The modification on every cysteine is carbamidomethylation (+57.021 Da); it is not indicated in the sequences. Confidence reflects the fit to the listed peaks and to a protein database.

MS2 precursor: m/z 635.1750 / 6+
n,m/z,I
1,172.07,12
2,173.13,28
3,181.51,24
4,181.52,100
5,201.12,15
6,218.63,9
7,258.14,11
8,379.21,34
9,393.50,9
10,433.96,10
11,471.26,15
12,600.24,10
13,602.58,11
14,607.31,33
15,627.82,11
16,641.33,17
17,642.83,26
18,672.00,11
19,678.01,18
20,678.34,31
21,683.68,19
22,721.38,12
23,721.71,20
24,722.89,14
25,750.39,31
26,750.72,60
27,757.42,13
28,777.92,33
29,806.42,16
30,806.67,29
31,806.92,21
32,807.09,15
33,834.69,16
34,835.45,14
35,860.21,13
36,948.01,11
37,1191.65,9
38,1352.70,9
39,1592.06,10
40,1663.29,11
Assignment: SLGNVIDPLHVIEGISLQGLHDTLAGGNLDPKEVER
Chance of being right: 90%
Runners-up: none found
Mods: none
Molecular formula: C166H273N47O55
Calculated mass: 3805.0010 Da
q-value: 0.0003
Species: Chlamydomonas reinhardtii
Neutral mass: 3805.006 Da
Peaks accounted for: 173.13: a2, 201.12: b2, 258.14: b3, 379.21: y6^2+, 471.26: b5, 607.31: y11^2+, 642.83: y12^2+, 683.68: y19^3+, 721.38: y20^3+, 721.71: y20^3+ isotope, 722.89: b14^2+, 750.39: y21^3+, 750.72: y21^3+ isotope, 757.42: y6, 807.09: y23^3+

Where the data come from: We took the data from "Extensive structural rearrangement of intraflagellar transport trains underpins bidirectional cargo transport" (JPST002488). The analysed material came from Chlamydomonas reinhardtii. Conditions of this sample: strain: CC-4422 (dhc1b-3, mt+); genotype: dhc1b-3 temperature-sensitive dynein-2 heavy chain mutant; material: cilia; treatment: 34 °C for 10 hours, in situ DSSO cross-linking; medium: Tris-acetate-phosphate (TAP); extract: DSSO cross-linked peptides, size exclusion chromatography fraction; fraction: SEC B2. Enzymatic digestion was performed using trypsin. Run on Orbitrap Eclipse.